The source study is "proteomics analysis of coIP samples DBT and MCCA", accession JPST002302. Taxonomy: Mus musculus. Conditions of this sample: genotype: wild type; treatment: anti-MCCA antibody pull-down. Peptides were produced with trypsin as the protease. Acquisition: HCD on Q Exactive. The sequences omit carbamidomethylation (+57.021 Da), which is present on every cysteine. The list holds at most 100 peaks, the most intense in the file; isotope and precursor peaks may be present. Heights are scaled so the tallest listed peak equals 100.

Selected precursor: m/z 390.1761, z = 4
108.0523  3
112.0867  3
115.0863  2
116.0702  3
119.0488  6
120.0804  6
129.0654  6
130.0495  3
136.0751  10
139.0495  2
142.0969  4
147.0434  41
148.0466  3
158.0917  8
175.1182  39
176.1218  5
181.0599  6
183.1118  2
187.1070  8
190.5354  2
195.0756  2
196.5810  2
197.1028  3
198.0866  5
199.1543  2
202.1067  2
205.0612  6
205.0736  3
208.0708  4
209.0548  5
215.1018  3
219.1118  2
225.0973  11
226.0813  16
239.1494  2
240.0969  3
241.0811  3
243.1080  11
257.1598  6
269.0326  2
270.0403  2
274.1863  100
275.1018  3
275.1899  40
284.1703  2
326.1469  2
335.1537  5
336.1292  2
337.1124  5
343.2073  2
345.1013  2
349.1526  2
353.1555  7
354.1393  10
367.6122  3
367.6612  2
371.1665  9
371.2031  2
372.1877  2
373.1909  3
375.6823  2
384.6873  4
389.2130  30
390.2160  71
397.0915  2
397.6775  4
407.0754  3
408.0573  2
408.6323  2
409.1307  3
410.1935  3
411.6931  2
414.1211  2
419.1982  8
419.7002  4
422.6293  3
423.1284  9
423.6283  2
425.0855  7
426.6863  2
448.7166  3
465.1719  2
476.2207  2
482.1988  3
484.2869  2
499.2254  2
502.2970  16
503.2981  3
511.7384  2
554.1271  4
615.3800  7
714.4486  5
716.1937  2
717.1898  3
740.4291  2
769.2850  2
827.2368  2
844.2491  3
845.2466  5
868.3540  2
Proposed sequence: QNQEYQVLLDVR, carrying an iron(III) ion in place of three protons (+52.911 Da) at an undetermined site (0.90)
Measured neutral mass: 1556.675 Da
Peak identities:
ion	m/z
immonium R-NH3	112.0867
immonium Y	136.0751
y1-NH3	158.0917
y1	175.1182
y1+i	176.1218
internal DV-CO	187.1070
internal DV	215.1018
b2-H2O	225.0973
b2-NH3	226.0813
b2	243.1080
y2-NH3	257.1598
y2	274.1863
y2+i	275.1899
b3-H2O	353.1555
b3-NH3	354.1393
b3	371.1665
y3-H2O	371.2031
y3-NH3	372.1877
y4-H2O	484.2869
y4	502.2970
y4+i	503.2981
y5	615.3800
y6	714.4486